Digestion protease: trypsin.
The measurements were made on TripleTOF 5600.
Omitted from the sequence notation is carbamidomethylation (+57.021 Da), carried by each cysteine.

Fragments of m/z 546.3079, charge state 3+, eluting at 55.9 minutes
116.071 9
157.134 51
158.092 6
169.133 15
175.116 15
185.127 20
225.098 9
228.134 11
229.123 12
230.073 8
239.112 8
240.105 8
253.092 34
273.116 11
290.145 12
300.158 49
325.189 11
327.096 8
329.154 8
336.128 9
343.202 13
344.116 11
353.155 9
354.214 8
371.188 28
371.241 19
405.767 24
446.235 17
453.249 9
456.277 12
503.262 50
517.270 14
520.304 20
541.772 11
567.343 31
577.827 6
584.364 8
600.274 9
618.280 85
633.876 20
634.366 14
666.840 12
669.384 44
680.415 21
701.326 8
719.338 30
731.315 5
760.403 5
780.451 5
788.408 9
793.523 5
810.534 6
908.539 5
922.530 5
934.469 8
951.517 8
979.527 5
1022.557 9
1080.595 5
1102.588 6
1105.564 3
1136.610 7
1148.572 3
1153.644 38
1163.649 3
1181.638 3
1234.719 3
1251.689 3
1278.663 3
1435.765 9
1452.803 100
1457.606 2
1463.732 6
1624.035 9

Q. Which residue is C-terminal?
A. R, that is, arginine.

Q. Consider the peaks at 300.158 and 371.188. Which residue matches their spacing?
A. The interval measures 71.030 and matches alanine (A), residue mass 71.037.

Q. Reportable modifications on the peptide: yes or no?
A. No, none.

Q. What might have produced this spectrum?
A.
1. ALDALNGGDLIGRPVR: high, 99%

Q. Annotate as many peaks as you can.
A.
m/z 157.13: a2
m/z 158.09: y1-NH3
m/z 175.12: y1
m/z 185.13: b2
m/z 228.13: int(LN)
m/z 300.16: b3
m/z 354.21: y3-NH3
m/z 371.19: b4
m/z 371.24: y3
m/z 405.77: y7++
m/z 520.30: y10++
m/z 567.34: y5-NH3
m/z 584.36: y5
m/z 633.88: y12++
m/z 669.38: y13++
m/z 680.42: y6-NH3
m/z 810.53: y7
m/z 908.54: y8-NH3
m/z 1022.56: y10-NH3
m/z 1136.61: y11-NH3
m/z 1153.64: y11
m/z 1435.77: y14-NH3
m/z 1452.80: y14